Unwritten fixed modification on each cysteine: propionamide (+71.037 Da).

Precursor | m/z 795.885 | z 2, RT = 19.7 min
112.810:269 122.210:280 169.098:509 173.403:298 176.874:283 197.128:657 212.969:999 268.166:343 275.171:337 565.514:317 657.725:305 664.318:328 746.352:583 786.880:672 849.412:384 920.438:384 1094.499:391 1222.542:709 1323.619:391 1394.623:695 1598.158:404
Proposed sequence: VPATGASSATSEAGEAGK
Reliability: 0.90
PTMs: none
Share of listed intensity explained: 59%
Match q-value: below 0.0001
Source protein: Kelch domain containing 7A (KLHDC7A, G3MX28)
Precursor neutral mass: 1589.755 Da
Fragment annotation: 169.10 (internal PA) | 197.13 (b2) | 268.17 (b3) | 275.17 (y3) | 746.35 (y17++) | 786.88 (p-H2O++) | 920.44 (y10) | 1094.50 (y12) | 1222.54 (y14) | 1323.62 (y15) | 1394.62 (y16)

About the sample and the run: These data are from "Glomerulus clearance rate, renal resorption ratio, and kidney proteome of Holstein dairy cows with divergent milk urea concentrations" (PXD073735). The material is from Bos taurus. Conditions of this sample: strain: German Holstein; material: kidney cortex and medulla; medium: total mixed ration, 15% crude protein. Proteins were cut into peptides with trypsin. Instrument = Q Exactive HF.